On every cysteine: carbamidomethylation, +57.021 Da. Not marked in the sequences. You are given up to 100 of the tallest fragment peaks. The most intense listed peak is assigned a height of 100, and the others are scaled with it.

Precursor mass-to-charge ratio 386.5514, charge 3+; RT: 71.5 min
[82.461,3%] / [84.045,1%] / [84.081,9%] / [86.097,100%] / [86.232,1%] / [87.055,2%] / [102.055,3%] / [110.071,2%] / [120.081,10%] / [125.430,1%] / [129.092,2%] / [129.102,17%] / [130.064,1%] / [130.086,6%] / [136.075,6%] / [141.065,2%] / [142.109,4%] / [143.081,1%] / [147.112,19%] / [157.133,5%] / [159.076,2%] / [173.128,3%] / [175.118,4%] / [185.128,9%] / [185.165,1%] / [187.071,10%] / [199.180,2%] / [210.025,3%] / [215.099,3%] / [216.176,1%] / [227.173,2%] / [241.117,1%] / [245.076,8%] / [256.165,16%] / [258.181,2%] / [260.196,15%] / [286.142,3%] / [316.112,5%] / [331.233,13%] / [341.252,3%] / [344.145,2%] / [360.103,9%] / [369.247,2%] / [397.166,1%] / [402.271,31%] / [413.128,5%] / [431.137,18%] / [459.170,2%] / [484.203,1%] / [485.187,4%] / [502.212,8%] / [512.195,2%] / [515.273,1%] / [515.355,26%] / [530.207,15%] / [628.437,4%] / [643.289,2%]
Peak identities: 147.112 is y1 +K, 260.196 is y2 +L, 331.233 is y3 +A, 402.271 is y4 +A, 515.355 is y5 +I, 258.181 is y5^2, 628.437 is y6 +I, 187.071 is b2 +AD, 316.112 is b3 +E, 431.137 is b4 +D, 530.207 is b5 +V, 643.289 is b6 +I, 129.102 is y1-H2O, 130.086 is y1-NH3, 413.128 is b4-H2O, 512.195 is b5-H2O, 159.076 is a2, 502.212 is a5, 143.081 is int. AA, 157.133 is int. IA-CO, 185.128 is int. IA, 199.180 is int. II-CO, 227.173 is int. II, 245.076 is int. DE, 256.165 is int. IAA, 344.145 is int. EDV, 360.103 is int. DED, 369.247 is int. IIAA, 459.170 is int. DEDV, 84.045 is imm. E-H2O, 84.081 is imm. K-NH3, 86.097 is imm. L/I, 102.055 is imm. E
Ranking: {"ADEDVIIAALK": 0.99}
Formula: C51H88N12O18
Error: -1.4 ppm
Matched intensity: 85%
Bond coverage: 9 of 10
Protein: Apolipophorins (100120378, A0A7M7G5E8)
Protein's organism: Nasonia vitripennis
Observed mass: 1156.632 Da

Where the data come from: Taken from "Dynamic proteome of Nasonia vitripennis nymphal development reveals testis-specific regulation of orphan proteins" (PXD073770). Source species: Nasonia vitripennis. The protein sample was treated with trypsin for digestion. Instrument for these spectra: Q Exactive HF.